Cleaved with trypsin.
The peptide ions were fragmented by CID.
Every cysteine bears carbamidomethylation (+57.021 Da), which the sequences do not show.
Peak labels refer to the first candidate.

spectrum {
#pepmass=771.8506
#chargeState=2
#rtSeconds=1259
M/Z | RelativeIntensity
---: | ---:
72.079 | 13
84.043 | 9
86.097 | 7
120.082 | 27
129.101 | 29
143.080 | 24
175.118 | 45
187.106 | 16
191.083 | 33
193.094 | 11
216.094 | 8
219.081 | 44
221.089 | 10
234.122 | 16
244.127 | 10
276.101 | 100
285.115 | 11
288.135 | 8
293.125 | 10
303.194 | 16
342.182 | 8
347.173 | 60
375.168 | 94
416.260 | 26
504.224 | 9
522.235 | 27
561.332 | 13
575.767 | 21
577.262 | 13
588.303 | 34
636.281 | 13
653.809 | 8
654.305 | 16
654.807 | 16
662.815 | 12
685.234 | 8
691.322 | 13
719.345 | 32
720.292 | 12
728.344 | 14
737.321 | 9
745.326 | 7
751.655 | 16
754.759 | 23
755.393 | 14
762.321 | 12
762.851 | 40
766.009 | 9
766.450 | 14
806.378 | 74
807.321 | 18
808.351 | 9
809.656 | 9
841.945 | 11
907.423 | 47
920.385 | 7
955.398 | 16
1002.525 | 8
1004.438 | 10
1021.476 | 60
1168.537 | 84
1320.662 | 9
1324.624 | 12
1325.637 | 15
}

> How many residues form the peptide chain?
14 amino acid residues.

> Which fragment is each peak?
175.12 y1 +R
416.26 y3 +LQ
588.30 y5 +GD
719.35 y6 +M
806.38 y7 +S
907.42 y8 +T
1021.48 y9 +N
1168.54 y10 +F
1324.62 y12 +GV
662.82 y12(2+)
728.34 y13(2+) +M
219.08 b2 +SM
276.10 b3 +G
375.17 b4 +V
522.24 b5 +F
636.28 b6 +N
737.32 b7 +T
955.40 b9 +SM
1004.44 y9-17
575.77 y10-18(2+)
653.81 y12-18(2+)
654.31 y12-17(2+)
504.22 b5-18
720.29 b7-17
807.32 b8-17
191.08 a2
347.17 a4
762.85 precursor-18(2+)
288.14 int(MGV)
72.08 V immonium
84.04 Q-17 immonium
86.10 L/I immonium
120.08 F immonium
654.81 y12-17(2+) isotope
1325.64 y12 isotope

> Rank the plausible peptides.
SMGVFNTSMGDLQR 0.99

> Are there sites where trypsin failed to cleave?
Count: 0.

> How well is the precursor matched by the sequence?
The calculated m/z is 771.8556, so the error is -6.5 ppm.

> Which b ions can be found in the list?
b2, b3, b4, b5, b6, b7 and b9.

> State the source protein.
Golgi associated RAB2B interactor family member 3 (GARIN3, A0A9L0SY79), residues 71 to 84.